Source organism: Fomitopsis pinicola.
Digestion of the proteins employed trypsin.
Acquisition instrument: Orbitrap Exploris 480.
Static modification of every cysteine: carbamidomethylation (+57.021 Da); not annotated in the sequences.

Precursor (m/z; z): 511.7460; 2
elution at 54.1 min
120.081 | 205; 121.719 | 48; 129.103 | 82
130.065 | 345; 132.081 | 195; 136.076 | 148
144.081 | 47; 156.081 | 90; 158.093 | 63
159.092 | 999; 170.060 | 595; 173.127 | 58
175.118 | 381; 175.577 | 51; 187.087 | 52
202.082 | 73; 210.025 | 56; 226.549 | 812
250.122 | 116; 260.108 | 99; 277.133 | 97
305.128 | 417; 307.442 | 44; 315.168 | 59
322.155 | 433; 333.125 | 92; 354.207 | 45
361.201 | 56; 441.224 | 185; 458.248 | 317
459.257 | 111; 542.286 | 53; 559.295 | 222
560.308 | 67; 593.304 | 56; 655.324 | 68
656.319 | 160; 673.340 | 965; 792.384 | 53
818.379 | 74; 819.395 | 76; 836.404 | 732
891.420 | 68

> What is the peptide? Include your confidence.
WYNTPWR
Confidence in the match: 0.99

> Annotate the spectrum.
m/z 175.118: y1
m/z 361.201: y2
m/z 458.248: y3
m/z 559.295: y4
m/z 673.340: y5
m/z 836.404: y6
m/z 158.093: y1-NH3
m/z 441.224: y3-NH3
m/z 655.324: y5-H2O
m/z 656.319: y5-NH3
m/z 818.379: y6-H2O
m/z 322.155: a2
m/z 136.076: imm. Y
m/z 159.092: imm. W

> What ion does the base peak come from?
m/z 159.092 is assigned as imm. W, that is, the immonium ion of tryptophan.

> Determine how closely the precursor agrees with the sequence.
The theoretical m/z is 511.7458, which gives an error of +0.4 ppm.

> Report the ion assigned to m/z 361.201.
m/z 361.201 is identified as y2, representing the last 2 residues (WR), charge 1+.

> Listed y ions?
y1, y2, y3, y4, y5 and y6.